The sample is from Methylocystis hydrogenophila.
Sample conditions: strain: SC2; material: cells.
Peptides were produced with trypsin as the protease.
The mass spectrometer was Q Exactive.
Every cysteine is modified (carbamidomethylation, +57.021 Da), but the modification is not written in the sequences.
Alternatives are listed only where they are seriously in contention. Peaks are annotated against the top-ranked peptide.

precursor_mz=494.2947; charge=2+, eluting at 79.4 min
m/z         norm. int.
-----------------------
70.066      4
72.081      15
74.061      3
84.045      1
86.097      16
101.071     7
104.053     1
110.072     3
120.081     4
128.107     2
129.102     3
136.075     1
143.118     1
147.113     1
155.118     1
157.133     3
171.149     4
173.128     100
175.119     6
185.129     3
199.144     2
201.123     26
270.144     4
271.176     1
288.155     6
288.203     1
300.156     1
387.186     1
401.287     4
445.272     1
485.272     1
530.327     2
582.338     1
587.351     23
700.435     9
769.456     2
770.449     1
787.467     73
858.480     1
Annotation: 72.08 [Imm-V] | 74.06 [a1] | 84.05 [Imm-E-H2O] | 86.10 [Imm-L/I] | 173.13 [a2] | 175.12 [y1] | 201.12 [b2] | 270.14 [b3-H2O] | 271.18 [y2-NH3] | 288.16 [b3] | 288.20 [y2] | 300.16 [internal LGE] | 387.19 [internal SLGE] | 401.29 [y3] | 530.33 [y4] | 587.35 [y5] | 700.44 [y6] | 769.46 [y7-H2O] | 787.47 [y7]
Proposed sequence: TVSLGELLR (99%)
Monoisotopic mass: 986.5760 Da; Mass error: -1.2 ppm; Bonds covered: 7 of 8; Observed mass: 986.575 Da; Order not shown by the fragments: T1-V2